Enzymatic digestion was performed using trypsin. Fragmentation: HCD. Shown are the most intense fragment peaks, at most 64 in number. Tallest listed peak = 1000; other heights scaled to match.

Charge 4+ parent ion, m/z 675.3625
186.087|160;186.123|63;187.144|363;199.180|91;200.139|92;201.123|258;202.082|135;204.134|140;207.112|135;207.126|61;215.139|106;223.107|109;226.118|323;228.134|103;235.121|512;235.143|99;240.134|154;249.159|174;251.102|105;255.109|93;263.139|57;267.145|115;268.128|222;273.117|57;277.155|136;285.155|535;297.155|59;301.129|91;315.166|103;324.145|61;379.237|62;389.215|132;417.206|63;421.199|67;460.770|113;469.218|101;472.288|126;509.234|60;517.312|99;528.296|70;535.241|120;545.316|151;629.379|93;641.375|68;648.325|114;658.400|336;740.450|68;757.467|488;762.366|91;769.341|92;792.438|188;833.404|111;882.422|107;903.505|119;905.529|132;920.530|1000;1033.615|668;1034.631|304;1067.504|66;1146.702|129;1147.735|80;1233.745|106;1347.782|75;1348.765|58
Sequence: NGIYAPHWNINANSLLYVIRGQGK (prob. 90%)
Mods: none
Formula: C123H188N36O33
Bond coverage: 11 of 23
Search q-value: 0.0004
Annotated peaks:
186.087: internal-NA
186.123: y2-H2O
200.139: internal-NI-CO
201.123: internal-SL
202.082: internal-NS
204.134: y2
207.126: internal-PH-CO
228.134: internal-NI
235.121: internal-PH
235.143: internal-YV-CO
249.159: internal-IY-CO
255.109: internal-ANS-H2O
263.139: internal-YV
267.145: b3-H2O
268.128: b3-NH3
273.117: internal-ANS
277.155: internal-IY
285.155: b3
301.129: internal-WN
315.166: y3-NH3
324.145: internal-HW
379.237: y7^2+
389.215: y4
421.199: internal-PHW
460.770: y8^2+
469.218: internal-YAPH
517.312: y9^2+
535.241: internal-PHWN
545.316: y5
641.375: y6-NH3
648.325: internal-PHWNI
658.400: y6
740.450: y7-NH3
757.467: y7
762.366: internal-PHWNIN
833.404: b15^2+
903.505: y8-NH3
920.530: y8
1033.615: y9
1146.702: y10
1233.745: y11
1347.782: y12